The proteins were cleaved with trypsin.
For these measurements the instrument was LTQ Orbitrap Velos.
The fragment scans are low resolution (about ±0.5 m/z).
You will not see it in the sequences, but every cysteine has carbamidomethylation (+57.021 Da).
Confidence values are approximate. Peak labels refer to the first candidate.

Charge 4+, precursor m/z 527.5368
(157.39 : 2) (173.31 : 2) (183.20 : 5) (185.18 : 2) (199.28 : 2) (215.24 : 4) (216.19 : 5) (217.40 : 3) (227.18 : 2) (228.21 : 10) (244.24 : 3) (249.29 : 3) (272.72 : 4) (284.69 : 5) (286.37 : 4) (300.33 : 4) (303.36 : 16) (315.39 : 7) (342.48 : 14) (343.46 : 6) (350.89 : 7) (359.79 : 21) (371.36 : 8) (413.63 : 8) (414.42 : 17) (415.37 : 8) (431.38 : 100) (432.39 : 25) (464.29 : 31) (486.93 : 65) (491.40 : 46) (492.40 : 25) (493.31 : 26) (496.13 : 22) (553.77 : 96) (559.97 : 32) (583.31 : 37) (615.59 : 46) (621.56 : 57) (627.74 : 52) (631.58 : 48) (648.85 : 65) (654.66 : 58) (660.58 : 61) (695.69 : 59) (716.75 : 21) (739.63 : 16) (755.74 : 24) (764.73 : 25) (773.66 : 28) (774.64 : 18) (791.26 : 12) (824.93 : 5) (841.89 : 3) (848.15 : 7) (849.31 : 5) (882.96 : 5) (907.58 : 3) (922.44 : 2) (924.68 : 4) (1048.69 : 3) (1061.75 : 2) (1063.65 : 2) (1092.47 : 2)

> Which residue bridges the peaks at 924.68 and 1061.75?
Spacing 137.07 -> histidine (H), residue mass 137.06.

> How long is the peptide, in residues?
22 amino acid residues.

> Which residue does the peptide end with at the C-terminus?
R, that is, arginine.

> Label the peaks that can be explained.
y3++ at 216.19 | b3 at 228.21 | y4++ at 272.72 | y2 at 303.36 | y6++ at 359.79 | y3 at 431.38 | y3 iso1 at 432.39 | y12++ at 627.74 | b14++ or y5 at 631.58 | b16++ at 695.69 | y15++ at 755.74 | b18-H2O++ at 773.66 | y16++ at 791.26 | y18++ at 882.96 | b11 at 924.68 | b12 at 1061.75

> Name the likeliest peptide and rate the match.
GAVDALAAALAHISGASSIQQR (secure, 99%)

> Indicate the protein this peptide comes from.
Nucleolar RNA helicase 2 (LOC423693, A0A8V0ZTR5), residues 541 to 562.

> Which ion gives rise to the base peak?
m/z 431.38 represents y3, namely the last 3 residues (QQR), charge 1+.

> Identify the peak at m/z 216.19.
The signal at m/z 216.19 corresponds to y3++, namely the last 3 residues (QQR), charge 2+.

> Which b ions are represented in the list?
b3, b11, b12 and b16.